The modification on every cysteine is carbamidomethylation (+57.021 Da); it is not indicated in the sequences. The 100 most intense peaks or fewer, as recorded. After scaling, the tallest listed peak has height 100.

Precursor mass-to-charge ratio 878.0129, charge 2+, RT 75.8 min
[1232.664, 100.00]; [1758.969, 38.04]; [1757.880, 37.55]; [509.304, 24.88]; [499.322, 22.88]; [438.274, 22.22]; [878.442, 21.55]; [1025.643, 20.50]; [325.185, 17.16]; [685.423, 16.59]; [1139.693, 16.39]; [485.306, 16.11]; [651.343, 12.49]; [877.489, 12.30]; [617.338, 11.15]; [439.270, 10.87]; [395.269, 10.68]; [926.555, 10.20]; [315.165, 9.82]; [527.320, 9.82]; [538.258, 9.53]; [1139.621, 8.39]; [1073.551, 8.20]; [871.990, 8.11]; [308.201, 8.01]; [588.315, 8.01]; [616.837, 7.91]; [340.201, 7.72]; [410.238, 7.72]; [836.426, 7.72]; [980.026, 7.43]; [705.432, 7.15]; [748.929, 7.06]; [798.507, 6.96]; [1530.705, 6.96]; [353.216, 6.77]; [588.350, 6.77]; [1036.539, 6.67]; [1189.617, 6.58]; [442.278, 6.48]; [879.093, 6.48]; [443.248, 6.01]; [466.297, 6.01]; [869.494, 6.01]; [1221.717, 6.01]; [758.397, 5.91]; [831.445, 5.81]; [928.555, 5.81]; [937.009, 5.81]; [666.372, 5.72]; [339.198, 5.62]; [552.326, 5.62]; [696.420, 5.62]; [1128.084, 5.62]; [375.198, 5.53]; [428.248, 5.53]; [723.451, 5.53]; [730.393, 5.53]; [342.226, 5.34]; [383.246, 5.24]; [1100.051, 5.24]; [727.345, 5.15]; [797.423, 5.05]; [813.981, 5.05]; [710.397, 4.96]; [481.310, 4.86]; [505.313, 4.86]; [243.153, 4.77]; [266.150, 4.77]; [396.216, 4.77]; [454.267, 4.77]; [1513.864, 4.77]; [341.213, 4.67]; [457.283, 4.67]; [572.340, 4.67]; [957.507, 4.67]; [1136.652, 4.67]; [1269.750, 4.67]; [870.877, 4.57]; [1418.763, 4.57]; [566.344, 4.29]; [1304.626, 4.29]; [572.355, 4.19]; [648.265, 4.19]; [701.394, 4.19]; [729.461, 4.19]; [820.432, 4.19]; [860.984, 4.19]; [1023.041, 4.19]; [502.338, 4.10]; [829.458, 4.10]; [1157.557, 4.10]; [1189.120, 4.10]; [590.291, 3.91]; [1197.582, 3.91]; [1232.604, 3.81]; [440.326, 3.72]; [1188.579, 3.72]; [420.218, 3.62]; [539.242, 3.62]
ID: GAIVFQNVQIISPLQK (prob. 99%)
PTMs: none | Chemical formula: C81H135N21O22 | Backbone bonds with an ion: 10 of 15 | Observed mass: 1754.011 Da | Residues the ladder does not order: G1-A2, F5-Q6, P13-K16
Assigned peaks:
b4	341.213
y4	485.306
y5	572.340
y6	685.423
b7	730.393
y13-NH3++	748.929
y7	798.507
y14++	813.981
b8	829.458
p-NH3++	869.494
y8	926.555
b9	957.507
y9	1025.643
y10	1139.693
y13	1513.864

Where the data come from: Material from Flavobacterium johnsoniae was analysed. The sample: medium: CYE medium. Cleaved with trypsin. Which instrument? timsTOF Pro.